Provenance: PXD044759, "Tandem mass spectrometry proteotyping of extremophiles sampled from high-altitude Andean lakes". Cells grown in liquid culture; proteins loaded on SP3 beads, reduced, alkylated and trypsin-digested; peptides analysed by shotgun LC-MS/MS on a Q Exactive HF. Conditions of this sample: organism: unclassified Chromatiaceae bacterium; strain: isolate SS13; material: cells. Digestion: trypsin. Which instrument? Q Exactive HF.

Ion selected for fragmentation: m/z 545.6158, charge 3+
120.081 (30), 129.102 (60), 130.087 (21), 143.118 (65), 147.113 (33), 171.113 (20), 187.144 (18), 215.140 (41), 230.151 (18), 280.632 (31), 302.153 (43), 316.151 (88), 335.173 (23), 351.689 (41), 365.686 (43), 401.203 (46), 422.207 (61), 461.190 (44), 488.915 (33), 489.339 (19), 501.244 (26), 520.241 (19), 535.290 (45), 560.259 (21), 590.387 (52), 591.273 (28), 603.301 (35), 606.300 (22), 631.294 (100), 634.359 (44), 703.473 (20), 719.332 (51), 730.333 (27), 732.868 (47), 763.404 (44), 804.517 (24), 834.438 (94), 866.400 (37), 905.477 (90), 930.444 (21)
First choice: AVHEGHVAAEVISGMK
Probability correct: 80%
Other candidates: AVHEGHVAAEVIAGM[Oxidation]K (prob. 15%)
Another sequence also explains some of the peaks.
Observed mass: 1633.826 Da
What each peak is (first sequence): 129.102 y1-H2O, 130.087 y1-NH3, 143.118 a2, 147.113 y1, 171.113 b2, 316.151 b6²⁺, 335.173 y3, 365.686 b7²⁺, 401.203 b8²⁺, 422.207 y4, 461.190 int HEGH, 488.915 y14³⁺, 501.244 b10²⁺, 535.290 y5, 603.301 a6, 631.294 b6, 634.359 y6, 732.868 y14²⁺, 763.404 y7, 834.438 y8, 905.477 y9
Likely interfering peptide: LEDKDEVTLTLTKK, 3+, precursor 544.97. Ions: 489.339 y4, 590.387 y5, 703.473 y6, 804.517 y7, 930.444 b8